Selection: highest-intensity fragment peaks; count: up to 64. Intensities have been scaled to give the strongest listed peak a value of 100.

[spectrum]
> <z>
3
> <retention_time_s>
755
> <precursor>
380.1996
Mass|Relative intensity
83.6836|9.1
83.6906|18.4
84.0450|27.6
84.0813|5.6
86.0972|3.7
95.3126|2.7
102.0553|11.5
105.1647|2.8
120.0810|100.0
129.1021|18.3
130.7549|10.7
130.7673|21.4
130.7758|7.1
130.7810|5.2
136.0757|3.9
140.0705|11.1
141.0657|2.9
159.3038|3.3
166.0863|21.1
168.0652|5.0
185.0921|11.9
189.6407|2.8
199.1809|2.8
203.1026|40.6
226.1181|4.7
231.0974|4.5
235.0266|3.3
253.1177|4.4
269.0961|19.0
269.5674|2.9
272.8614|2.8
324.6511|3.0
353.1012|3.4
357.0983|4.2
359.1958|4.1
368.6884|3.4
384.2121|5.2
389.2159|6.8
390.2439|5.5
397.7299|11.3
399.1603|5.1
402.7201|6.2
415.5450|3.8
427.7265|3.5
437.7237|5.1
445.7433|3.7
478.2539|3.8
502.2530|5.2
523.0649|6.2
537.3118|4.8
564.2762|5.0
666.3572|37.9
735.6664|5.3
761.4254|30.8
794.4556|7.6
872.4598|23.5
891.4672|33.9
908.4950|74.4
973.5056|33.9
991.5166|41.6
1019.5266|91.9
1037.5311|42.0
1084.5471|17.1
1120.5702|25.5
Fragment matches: y1 at 166.0863, y2 at 253.1177, y4 at 537.3118, y5 at 666.3572, y6 at 794.4556, y6++ at 397.7299, y7 at 908.4950, y8 at 1037.5311, b2 at 231.0974, b8 at 973.5056, y6-NH3++ at 389.2159, y7-NH3 at 891.4672, y7-H2O++ at 445.7433, y8-H2O at 1019.5266, b8-H2O++ at 478.2539, a2 at 203.1026, imm(E-H2O) at 84.0450, imm(K-NH3) at 84.0813, imm(E) at 102.0553, imm(F) at 120.0810
Matches: {"TENKERKSF": 0.99}
Modified residues: none | Matched intensity: 59% | Bond coverage: 7 of 8 | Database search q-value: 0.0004 | From protein: SH3 domain-binding protein 4 (SH3BP4, Q9P0V3) | Organism: Homo sapiens | Measured neutral mass: 1137.577 Da

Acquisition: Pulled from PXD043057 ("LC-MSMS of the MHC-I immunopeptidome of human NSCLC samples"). The sample originates from Homo sapiens. Experimental condition: material: lung tumor tissue; clinical group: non-small cell lung carcinoma; extract: MHC class I immunoprecipitation (W6/32), eluted peptides. Keep in mind that nobody digested this sample with a protease before measuring it. The peptides were measured on orbitrap.